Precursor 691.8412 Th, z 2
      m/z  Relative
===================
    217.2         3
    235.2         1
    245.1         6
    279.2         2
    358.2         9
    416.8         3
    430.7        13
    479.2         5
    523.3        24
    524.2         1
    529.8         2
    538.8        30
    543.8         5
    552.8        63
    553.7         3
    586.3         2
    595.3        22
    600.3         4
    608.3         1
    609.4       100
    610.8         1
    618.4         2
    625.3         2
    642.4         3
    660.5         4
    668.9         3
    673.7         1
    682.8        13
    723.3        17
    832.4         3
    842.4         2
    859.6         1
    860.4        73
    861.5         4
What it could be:
1. (+229.16)-FC(+57.02)ADHPFLF: 99%
Modifications: a TMT 6/10/11-plex tag on the N-terminus and carbamidomethylation on C2
Formula: C64[13C]4H92N13[15N]O15S
Matched intensity: 76%
Bond coverage: 6 of 8
Peptide ends: one end was not made by the enzyme
Peak labels: 279.2 y2, 430.7 b5++, 479.2 b6++, 523.3 y4, 524.2 y4 isotope, 552.8 b7++, 608.3 b3, 609.4 b8++, 642.4 y5-H2O, 682.8 precursor-H2O++, 723.3 b4, 832.4 a5, 842.4 b5-H2O, 860.4 b5, 861.5 b5 isotope

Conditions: Sample source (organism): Homo sapiens. Experimental condition: fraction: 17. The peptides come from proteins digested with trypsin. For these measurements the instrument was Orbitrap Fusion Lumos and fragmentation was done by CID. Fragment tolerance: 0.5 m/z.